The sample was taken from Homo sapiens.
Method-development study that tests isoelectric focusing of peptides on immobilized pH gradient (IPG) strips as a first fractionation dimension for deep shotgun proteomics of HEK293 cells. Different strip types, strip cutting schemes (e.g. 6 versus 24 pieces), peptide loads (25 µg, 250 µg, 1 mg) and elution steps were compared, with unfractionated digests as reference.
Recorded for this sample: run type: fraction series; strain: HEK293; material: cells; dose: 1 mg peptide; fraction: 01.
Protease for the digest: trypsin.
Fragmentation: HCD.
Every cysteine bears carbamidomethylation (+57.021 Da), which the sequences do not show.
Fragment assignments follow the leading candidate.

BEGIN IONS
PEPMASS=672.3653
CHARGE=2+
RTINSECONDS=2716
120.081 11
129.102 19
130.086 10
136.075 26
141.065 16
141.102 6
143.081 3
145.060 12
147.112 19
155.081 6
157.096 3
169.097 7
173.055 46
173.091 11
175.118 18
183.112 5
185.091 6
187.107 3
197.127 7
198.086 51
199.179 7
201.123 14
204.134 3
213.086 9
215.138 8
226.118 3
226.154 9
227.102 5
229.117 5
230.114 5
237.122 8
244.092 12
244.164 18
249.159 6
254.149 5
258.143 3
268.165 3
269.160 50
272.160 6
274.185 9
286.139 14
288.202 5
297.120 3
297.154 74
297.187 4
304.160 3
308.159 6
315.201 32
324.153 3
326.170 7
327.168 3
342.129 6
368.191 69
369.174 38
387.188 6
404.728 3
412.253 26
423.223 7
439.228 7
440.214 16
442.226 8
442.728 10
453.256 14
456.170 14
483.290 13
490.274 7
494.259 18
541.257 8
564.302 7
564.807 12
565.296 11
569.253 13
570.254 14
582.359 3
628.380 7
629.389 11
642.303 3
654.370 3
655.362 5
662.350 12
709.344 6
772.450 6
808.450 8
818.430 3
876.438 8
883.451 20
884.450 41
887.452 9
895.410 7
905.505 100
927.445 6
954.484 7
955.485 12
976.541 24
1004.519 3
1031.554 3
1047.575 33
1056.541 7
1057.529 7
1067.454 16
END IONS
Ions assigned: y1-H2O = 129.102, y1-NH3 = 130.086, b1 = 141.065, AP-CO internal = 141.102, AA internal = 143.081, y1 = 147.112, GV internal = 157.096, AP internal = 169.097, b2 = 198.086, EV-CO internal = 201.123, y2-H2O = 226.154, PE internal = 227.102, EV internal = 229.117, y2 = 244.164, VAP internal = 268.165, a3 = 269.160, b3 = 297.154, PEV-H2O internal = 308.159, y3 = 315.201, PPE internal = 324.153, PEV internal = 326.170, b4 = 368.191, y8²⁺ = 404.728, y4 = 412.253, PPEV internal = 423.223, b5 = 439.228, y9²⁺ = 453.256, y5 = 483.290, PPEVA internal = 494.259, PEVAPA internal = 565.296, y6 = 582.359, y8 = 808.450, y9 = 905.505, y10 = 976.541, y11 = 1047.575
Peptide: (carb)-PGVAAPPEVAPAPK
Chance of being right: 0.99
Calculated mass: 1342.7245 Da
Bond coverage: 12 of 13
Taxon: Homo sapiens
Measured neutral mass: 1342.716 Da